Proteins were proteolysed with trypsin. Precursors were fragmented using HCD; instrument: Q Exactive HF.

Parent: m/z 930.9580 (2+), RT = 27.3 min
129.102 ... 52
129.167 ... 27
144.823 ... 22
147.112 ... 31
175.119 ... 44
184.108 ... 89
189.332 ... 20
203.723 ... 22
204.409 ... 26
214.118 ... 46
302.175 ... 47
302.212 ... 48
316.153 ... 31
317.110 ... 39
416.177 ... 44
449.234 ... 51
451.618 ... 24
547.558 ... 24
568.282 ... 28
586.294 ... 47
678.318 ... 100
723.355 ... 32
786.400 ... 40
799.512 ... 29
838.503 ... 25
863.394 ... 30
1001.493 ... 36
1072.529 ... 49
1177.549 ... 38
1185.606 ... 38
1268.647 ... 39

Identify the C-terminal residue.
Lysine, K.

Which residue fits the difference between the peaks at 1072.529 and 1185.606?
The residue mass of leucine or isoleucine (L/I) is 113.084, which matches the gap of 113.077.

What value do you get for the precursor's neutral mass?
(m/z − 1.00728) × 2 = 1859.901 Da.

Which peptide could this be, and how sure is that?
VNSDLM[Oxidation]LASQTVHTSNK [99%]

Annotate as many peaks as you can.
129.10 y1-18; 449.23 y4; 1072.53 y10; 586.29 y5; 214.12 b2; 416.18 b4; 786.40 y7; 1268.65 y12-64; 317.11 int. NSD; 1185.61 y11; 1001.49 y9; 147.11 y1; 568.28 y5-18